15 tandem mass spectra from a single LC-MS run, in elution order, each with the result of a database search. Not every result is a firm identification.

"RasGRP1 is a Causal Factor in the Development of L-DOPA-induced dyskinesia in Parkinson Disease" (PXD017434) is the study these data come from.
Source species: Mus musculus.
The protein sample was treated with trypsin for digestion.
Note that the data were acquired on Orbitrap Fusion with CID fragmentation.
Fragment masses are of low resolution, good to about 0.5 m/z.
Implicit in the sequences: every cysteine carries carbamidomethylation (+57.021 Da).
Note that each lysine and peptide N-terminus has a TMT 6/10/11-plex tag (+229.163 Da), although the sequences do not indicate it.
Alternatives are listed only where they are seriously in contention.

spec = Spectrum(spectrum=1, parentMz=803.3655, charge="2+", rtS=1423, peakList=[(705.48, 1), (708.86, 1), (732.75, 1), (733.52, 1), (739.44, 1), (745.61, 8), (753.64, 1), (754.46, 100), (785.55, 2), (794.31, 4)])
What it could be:
1) RCSLTGS[Phospho]EGSSR | 15%
2) RCSLTGSEGS[Phospho]SR | 15%
3) RCSLTGSEGSS[Phospho]R | 10%
4) RCS[Phospho]LTGSEGSSR | 10%
Same sequence; the site is what is uncertain.
Interpreted peaks, taking the likeliest candidate: 754.46 is precursor-H3PO4++, 794.31 is precursor-H2O++

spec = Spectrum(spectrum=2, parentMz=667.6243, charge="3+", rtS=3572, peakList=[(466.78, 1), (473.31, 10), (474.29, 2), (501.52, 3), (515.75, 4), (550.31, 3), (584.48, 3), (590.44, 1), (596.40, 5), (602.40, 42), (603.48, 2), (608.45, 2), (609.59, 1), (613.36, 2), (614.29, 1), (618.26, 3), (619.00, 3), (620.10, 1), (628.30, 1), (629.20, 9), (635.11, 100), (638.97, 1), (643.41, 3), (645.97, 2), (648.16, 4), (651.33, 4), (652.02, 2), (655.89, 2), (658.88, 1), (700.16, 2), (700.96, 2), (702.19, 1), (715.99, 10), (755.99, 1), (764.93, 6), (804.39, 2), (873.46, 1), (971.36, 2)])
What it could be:
1) MHDS[Phospho]HLS[Phospho]SDEPK | 85%
Interpreted peaks: 473.31 is y2+, 474.29 is y2+ isotope, 515.75 is b6++, 550.31 is b7-H3PO4++, 584.48 is y3-H2O+, 602.40 is y3+, 603.48 is y3+ isotope, 613.36 is b3+, 635.11 is precursor-H3PO4+++, 651.33 is b9-H3PO4++, 715.99 is b10-H3PO4++

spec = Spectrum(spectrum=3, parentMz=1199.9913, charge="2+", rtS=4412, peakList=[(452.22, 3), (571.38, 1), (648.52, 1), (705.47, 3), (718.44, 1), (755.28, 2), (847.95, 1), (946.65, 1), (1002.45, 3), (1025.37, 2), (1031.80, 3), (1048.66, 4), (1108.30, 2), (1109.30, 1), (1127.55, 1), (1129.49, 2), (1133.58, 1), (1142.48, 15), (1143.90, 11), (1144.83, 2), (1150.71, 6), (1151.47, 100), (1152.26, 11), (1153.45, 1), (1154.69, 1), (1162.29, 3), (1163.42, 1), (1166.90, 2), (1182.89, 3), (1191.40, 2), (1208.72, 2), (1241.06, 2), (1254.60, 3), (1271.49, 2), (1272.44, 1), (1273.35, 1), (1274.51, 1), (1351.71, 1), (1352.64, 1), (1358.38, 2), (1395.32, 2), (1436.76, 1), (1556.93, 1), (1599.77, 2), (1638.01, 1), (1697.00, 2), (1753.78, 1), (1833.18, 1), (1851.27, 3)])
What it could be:
1) SQGS[Phospho]FEYQDTQDHDYGGR | 50%
2) S[Phospho]QGSFEYQDTQDHDYGGR | 30%
3) SQGSFEY[Phospho]QDTQDHDYGGR | 10%
Same sequence; the site is what is uncertain.
Interpreted peaks, taking the likeliest candidate: 452.22 is y4+, 571.38 is b4-H3PO4+, 718.44 is b5-H3PO4+, 1048.66 is y9+, 1151.47 is precursor-H3PO4++, 1208.72 is a8+

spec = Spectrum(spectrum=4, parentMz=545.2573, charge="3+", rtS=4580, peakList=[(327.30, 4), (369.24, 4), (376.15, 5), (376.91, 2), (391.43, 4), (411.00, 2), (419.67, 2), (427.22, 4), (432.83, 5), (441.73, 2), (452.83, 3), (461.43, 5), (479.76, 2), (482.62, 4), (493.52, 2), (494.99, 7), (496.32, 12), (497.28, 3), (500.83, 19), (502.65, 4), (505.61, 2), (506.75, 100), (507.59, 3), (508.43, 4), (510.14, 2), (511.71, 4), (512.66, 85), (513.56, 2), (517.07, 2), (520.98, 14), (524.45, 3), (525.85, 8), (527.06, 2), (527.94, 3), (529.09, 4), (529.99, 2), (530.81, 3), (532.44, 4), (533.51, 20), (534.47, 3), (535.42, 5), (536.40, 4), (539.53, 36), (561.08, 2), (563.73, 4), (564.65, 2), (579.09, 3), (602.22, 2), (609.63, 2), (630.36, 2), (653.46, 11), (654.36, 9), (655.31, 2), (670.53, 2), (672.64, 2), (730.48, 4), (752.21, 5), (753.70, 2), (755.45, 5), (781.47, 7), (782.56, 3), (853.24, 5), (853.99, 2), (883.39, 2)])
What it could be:
1) YLFQTGSS[Phospho]HER | 55%
2) YLFQTGS[Phospho]SHER | 30%
3) YLFQT[Phospho]GSSHER | 10%
Same sequence; the site is what is uncertain.
Interpreted peaks, taking the likeliest candidate: 512.66 is precursor-H3PO4+++, 539.53 is precursor-H2O+++, 653.46 is b3+, 752.21 is y6+, 781.47 is b4+, 782.56 is b4+ isotope, 883.39 is y8-H3PO4+

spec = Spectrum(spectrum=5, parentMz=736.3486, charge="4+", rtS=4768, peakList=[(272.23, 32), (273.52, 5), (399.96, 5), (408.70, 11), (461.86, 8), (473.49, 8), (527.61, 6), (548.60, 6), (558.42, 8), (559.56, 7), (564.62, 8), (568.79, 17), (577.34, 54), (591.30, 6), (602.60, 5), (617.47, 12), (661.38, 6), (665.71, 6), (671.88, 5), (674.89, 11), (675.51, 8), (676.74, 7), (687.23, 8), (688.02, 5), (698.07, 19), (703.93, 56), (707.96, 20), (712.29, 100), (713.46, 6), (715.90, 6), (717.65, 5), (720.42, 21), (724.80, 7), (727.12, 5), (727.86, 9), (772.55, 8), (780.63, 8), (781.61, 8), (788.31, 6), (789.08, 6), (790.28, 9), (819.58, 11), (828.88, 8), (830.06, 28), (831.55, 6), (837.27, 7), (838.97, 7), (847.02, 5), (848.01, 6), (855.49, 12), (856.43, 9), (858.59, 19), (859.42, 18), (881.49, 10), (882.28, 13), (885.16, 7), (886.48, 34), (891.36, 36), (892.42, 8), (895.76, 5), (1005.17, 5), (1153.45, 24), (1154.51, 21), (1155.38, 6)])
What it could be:
1) KYS[Phospho]NSDNVETIPNSGHMEEPR | 45%
2) KYSNS[Phospho]DNVETIPNSGHMEEPR | 45%
3) KY[Phospho]SNSDNVETIPNSGHMEEPR | 5%
Same sequence; the site is what is uncertain.
Interpreted peaks, taking the likeliest candidate: 272.23 is y2+, 399.96 is y6++, 577.34 is y10++, 617.47 is b6++, 661.38 is y5+, 712.29 is precursor-H3PO4++++, 819.58 is b3-H3PO4+, 830.06 is b10-H2O++, 838.97 is b10++, 855.49 is y7+ or y15++, 886.48 is b11-H2O++, 891.36 is b19+++, 1153.45 is y10+, 1154.51 is y10+ isotope

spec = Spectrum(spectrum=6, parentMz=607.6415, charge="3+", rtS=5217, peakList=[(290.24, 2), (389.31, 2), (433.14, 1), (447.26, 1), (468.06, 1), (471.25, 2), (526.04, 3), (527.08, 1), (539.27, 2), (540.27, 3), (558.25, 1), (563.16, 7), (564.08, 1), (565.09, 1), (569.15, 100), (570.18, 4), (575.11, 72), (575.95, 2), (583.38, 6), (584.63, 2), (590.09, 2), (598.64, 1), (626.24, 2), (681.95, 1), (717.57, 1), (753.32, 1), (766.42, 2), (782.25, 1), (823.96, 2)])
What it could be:
1) LPVS[Phospho]SSTSNLHVDR | 35%
2) LPVSS[Phospho]STSNLHVDR | 30%
3) LPVSSS[Phospho]TSNLHVDR | 25%
4) LPVSSSTS[Phospho]NLHVDR | 5%
Same sequence; the site is what is uncertain.
Interpreted peaks, taking the likeliest candidate: 471.25 is y8++, 575.11 is precursor-H3PO4+++, 823.96 is b13++

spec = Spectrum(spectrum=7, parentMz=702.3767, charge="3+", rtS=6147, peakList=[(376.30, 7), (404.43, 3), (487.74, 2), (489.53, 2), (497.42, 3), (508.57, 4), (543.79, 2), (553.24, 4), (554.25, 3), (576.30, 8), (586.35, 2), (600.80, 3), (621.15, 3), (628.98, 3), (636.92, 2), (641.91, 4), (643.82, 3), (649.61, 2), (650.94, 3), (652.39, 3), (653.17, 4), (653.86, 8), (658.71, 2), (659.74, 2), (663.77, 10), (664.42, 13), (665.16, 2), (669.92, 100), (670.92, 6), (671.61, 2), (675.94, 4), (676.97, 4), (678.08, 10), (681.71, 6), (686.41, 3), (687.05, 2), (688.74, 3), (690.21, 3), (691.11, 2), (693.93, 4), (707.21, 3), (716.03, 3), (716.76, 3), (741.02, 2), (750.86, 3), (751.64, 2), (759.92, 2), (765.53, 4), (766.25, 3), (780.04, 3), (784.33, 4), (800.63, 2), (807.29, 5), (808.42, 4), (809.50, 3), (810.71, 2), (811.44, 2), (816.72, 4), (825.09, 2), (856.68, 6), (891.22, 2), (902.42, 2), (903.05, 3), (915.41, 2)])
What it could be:
1) HGGGGIVANLS[Phospho]EQSLK | 95%
Interpreted peaks: 376.30 is y1+, 576.30 is y3+, 652.39 is b12-H3PO4++, 669.92 is precursor-H3PO4+++, 759.92 is b14-H3PO4++, 902.42 is y6-H3PO4+

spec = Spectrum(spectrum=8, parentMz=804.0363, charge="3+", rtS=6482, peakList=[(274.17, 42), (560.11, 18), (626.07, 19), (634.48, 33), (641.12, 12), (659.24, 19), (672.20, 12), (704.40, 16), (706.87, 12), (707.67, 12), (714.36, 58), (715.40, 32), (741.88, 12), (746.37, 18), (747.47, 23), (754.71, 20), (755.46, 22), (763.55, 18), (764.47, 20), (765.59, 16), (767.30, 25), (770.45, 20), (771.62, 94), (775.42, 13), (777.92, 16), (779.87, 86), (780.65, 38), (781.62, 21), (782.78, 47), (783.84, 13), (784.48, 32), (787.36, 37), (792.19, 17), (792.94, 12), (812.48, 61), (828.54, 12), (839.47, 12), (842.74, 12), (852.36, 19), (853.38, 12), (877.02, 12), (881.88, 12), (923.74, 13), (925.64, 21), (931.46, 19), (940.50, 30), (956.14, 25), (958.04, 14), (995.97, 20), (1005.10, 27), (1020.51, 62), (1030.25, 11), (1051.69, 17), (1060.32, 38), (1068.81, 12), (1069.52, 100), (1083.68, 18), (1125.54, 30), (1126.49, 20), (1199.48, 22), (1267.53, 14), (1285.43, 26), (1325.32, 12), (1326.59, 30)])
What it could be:
1) SSQSLPSDSS[Phospho]PQLQQEQPTG | 25%
2) SS[Phospho]QSLPSDSSPQLQQEQPTG | 10%
3) SSQSLPS[Phospho]DSSPQLQQEQPTG | 5%
4) SSQS[Phospho]LPSDSSPQLQQEQPTG | 5%
Same sequence; the site is what is uncertain.
Interpreted peaks, taking the likeliest candidate: 274.17 is y3+, 634.48 is b10-H2O++, 659.24 is y6+, 704.40 is a5+, 706.87 is b12-H3PO4++, 714.36 is b5-H2O+, 715.40 is b5-H2O+ isotope, 763.55 is b13-H3PO4++, 771.62 is precursor-H3PO4+++, 787.36 is y7+, 812.48 is b13++, 940.50 is b15++, 956.14 is b16-H3PO4++, 995.97 is b16-H2O++, 1005.10 is b16++, 1060.32 is b17-H2O++, 1068.81 is b18-H3PO4++ or b17++, 1125.54 is y10+, 1126.49 is y10+ isotope, 1267.53 is b10-H2O+, 1285.43 is b10+

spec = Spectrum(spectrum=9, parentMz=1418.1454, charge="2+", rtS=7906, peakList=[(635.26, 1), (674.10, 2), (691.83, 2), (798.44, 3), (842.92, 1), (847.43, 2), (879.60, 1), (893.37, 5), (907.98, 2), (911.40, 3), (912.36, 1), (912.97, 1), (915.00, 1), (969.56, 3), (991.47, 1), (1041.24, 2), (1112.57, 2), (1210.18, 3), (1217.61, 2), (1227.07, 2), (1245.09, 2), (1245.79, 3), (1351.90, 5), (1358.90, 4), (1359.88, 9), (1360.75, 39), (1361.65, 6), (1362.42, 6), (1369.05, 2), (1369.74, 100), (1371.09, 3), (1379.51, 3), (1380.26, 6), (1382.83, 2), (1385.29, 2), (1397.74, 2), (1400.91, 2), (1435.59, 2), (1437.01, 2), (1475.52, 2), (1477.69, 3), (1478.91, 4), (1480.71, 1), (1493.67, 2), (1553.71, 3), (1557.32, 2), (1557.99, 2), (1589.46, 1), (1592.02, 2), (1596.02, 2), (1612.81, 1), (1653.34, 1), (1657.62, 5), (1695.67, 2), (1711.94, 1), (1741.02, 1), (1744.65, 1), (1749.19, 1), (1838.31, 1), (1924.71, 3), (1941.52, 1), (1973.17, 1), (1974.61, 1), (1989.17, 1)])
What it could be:
1) NVTESSS[Phospho]FSGGDNPHVLYSPEFR | 50%
2) NVTESSSFS[Phospho]GGDNPHVLYSPEFR | 20%
3) NVTES[Phospho]SSFSGGDNPHVLYSPEFR | 10%
4) NVTESS[Phospho]SFSGGDNPHVLYSPEFR | 5%
Same sequence; the site is what is uncertain.
Interpreted peaks, taking the likeliest candidate: 798.44 is y6+, 893.37 is y7-H2O+, 1358.90 is y11+, 1379.51 is b12-H3PO4+, 1477.69 is b12+, 1493.67 is b13-H3PO4+, 1924.71 is b16+

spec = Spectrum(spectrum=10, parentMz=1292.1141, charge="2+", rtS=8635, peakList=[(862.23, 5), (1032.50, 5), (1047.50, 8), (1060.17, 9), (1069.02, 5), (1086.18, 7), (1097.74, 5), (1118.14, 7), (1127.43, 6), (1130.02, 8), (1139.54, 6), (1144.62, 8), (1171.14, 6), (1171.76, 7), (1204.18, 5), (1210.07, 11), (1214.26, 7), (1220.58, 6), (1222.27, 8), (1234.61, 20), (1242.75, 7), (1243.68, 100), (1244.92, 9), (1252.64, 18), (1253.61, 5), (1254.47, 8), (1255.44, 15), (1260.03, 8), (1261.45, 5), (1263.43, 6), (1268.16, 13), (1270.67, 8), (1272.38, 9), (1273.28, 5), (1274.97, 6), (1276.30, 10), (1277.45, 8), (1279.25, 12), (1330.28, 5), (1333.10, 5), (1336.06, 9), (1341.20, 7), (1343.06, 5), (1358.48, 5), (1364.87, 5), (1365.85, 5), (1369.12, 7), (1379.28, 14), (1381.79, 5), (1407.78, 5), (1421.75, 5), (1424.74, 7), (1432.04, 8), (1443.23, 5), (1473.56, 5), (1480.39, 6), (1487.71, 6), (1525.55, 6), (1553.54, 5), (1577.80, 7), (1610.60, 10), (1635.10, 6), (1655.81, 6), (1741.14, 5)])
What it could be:
1) ETTGGAPTMS[Phospho]PDLEQEQLTIR | 25%
2) ETTGGAPTMSPDLEQEQLT[Phospho]IR | 10%
3) ET[Phospho]TGGAPTMSPDLEQEQLTIR | 5%
4) ETT[Phospho]GGAPTMSPDLEQEQLTIR | 5%
Same sequence; the site is what is uncertain.
Interpreted peaks, taking the likeliest candidate: 1047.50 is a9+, 1144.62 is b10-H3PO4+

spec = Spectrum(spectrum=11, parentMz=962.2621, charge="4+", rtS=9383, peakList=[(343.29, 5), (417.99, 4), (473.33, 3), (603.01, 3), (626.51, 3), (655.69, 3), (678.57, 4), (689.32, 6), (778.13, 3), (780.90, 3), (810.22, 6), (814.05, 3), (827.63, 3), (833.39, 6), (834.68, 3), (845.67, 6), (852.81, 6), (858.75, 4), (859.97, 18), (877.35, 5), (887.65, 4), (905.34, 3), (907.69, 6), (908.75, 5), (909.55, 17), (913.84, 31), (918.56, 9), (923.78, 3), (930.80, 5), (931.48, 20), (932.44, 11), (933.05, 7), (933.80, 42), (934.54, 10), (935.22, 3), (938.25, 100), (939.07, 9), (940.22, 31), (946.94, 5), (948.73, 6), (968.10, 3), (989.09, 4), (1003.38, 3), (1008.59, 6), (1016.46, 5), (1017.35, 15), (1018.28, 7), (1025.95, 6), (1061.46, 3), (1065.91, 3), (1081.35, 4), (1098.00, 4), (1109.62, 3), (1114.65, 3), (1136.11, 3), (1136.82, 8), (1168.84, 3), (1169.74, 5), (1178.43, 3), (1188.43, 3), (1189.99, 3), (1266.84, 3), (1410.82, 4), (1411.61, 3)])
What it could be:
1) LPPGKPGVGDVSRPFS[Phospho]PPIHSSS[Phospho]PPPIAPLAR | 45%
2) LPPGKPGVGDVSRPFS[Phospho]PPIHSS[Phospho]SPPPIAPLAR | 15%
3) LPPGKPGVGDVSRPFS[Phospho]PPIHS[Phospho]SSPPPIAPLAR | 10%
Same sequence; the site is what is uncertain.
Interpreted peaks, taking the likeliest candidate: 343.29 is b1+, 834.68 is y8+, 859.97 is b13++, 931.48 is y9+, 932.44 is y9+ isotope, 934.54 is b5-NH3+, 938.25 is precursor-H3PO4++++, 940.22 is b23-H3PO4+++

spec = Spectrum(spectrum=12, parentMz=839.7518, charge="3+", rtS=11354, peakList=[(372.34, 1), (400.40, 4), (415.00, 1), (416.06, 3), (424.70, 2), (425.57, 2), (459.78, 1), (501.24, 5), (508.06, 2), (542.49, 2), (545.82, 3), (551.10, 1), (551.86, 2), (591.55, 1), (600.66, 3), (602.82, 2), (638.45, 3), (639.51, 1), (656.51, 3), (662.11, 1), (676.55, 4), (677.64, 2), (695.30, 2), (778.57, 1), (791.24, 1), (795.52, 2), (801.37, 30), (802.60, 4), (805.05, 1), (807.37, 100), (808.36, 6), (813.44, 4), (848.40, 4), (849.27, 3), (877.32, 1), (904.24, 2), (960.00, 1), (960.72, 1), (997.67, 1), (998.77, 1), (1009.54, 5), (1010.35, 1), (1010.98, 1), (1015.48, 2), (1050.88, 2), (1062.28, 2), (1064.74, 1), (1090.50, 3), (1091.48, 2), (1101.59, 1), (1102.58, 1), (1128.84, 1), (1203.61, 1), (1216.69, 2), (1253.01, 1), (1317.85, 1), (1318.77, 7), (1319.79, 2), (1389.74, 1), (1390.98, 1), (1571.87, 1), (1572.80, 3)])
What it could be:
1) GIEFPMADLDALS[Phospho]PIHTPQR | 99%
Interpreted peaks: 600.66 is y10++, 638.45 is y5+, 639.51 is y5+ isotope, 676.55 is b4+, 677.64 is b4+ isotope, 807.37 is precursor-H3PO4+++, 848.40 is y7+, 1015.48 is y8+, 1090.50 is b8+, 1091.48 is b8+ isotope, 1318.77 is b10+, 1319.79 is b10+ isotope, 1571.87 is b13-H3PO4+

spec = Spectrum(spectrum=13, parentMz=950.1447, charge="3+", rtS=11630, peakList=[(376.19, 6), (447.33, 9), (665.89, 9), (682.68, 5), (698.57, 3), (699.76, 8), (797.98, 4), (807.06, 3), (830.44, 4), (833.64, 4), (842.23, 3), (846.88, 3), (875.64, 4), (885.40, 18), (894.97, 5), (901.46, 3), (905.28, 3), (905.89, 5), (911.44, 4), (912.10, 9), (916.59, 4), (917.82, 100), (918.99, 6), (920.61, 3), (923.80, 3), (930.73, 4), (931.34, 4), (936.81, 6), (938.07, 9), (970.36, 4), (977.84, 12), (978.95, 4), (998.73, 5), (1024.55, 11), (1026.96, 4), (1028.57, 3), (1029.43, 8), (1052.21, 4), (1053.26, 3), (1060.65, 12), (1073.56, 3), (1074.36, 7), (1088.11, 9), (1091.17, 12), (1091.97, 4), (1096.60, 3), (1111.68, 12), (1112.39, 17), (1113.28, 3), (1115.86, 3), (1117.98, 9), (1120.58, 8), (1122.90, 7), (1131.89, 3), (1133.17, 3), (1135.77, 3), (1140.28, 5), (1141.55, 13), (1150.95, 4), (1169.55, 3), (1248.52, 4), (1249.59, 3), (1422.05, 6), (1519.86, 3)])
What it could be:
1) GSVGPAPS[Phospho]LSELDLRPPS[Phospho]PINLSR | 45%
2) GSVGPAPSLS[Phospho]ELDLRPPS[Phospho]PINLSR | 30%
3) GSVGPAPS[Phospho]LSELDLRPPSPINLS[Phospho]R | 5%
Same sequence; the site is what is uncertain.
Interpreted peaks, taking the likeliest candidate: 698.57 is b6+, 917.82 is precursor-H3PO4+++, 1060.65 is y9+, 1111.68 is y19++, 1131.89 is b20-H3PO4++, 1519.86 is b13+

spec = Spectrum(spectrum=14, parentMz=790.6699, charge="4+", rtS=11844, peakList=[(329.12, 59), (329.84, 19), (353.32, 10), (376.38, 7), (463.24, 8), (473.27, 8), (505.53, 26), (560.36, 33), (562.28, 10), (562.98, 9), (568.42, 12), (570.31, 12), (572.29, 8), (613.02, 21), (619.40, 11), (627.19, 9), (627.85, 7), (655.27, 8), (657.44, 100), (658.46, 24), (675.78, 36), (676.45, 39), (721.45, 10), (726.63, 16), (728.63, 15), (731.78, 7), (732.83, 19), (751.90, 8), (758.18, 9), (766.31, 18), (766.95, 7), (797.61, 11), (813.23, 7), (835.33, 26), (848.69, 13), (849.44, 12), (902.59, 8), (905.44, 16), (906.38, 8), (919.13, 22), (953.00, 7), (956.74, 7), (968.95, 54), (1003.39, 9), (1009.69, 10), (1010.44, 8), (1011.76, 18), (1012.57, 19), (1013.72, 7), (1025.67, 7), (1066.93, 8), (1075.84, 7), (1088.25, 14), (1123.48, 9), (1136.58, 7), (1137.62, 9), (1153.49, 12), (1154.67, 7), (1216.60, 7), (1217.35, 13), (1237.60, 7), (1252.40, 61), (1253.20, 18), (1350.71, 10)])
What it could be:
1) VASS[Phospho]VEQLNIIEDEVSQPLAAPPSK | 50%
2) VAS[Phospho]SVEQLNIIEDEVSQPLAAPPSK | 45%
Same sequence; the site is what is uncertain.
Interpreted peaks, taking the likeliest candidate: 329.12 is b1+, 376.38 is y1+, 463.24 is y2+, 505.53 is y8++, 560.36 is y3+, 613.02 is y10++, 655.27 is b5-H3PO4+, 657.44 is y4+, 658.46 is y4+ isotope, 675.78 is b10++, 728.63 is y5+, 766.31 is precursor-H3PO4++++, 905.44 is y15++, 919.13 is b14++, 953.00 is y16-H2O++, 968.95 is b15++, 1009.69 is y8+, 1010.44 is b7+, 1025.67 is b8-H3PO4+, 1123.48 is b8+, 1137.62 is y9+, 1216.60 is b20++, 1237.60 is b9+, 1252.40 is b21++, 1350.71 is b10+

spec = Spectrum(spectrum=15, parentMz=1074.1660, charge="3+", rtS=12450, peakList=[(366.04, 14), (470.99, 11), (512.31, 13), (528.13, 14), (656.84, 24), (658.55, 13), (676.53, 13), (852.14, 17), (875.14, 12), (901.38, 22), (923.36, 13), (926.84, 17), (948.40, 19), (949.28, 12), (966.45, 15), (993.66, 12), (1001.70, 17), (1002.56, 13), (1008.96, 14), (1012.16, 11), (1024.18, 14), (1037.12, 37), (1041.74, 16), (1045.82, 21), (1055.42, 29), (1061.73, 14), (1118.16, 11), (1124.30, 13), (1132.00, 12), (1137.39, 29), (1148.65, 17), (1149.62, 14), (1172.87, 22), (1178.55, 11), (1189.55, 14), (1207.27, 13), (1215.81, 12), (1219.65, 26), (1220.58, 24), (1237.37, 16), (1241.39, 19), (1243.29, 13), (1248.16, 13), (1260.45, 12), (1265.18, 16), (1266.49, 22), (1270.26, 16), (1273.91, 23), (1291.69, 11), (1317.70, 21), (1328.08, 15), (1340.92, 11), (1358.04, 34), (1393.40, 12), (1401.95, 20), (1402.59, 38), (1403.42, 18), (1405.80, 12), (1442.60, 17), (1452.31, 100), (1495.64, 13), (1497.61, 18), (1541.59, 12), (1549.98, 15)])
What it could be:
1) LDSPPPSPITEAS[Phospho]EAAEAAEADSWAVSGR | 25%
2) LDSPPPSPIT[Phospho]EASEAAEAAEADSWAVSGR | 15%
3) LDSPPPS[Phospho]PITEASEAAEAAEADSWAVSGR | 10%
4) LDS[Phospho]PPPSPITEASEAAEAAEADSWAVSGR | 5%
Same sequence; the site is what is uncertain.
Interpreted peaks, taking the likeliest candidate: 901.38 is b15++, 948.40 is y9+, 949.28 is y9+ isotope, 1001.70 is b17++, 1037.12 is b18++, 1041.74 is precursor-H3PO4+++, 1137.39 is b20++, 1148.65 is y11+, 1172.87 is b21++, 1219.65 is y12+, 1220.58 is y12+ isotope, 1241.39 is y25-H3PO4++ or y24++, 1273.91 is b23++, 1317.70 is b24-H3PO4++, 1358.04 is b24-H2O++, 1393.40 is b25-H2O++, 1402.59 is b25++ or b26-H3PO4++, 1495.64 is b27++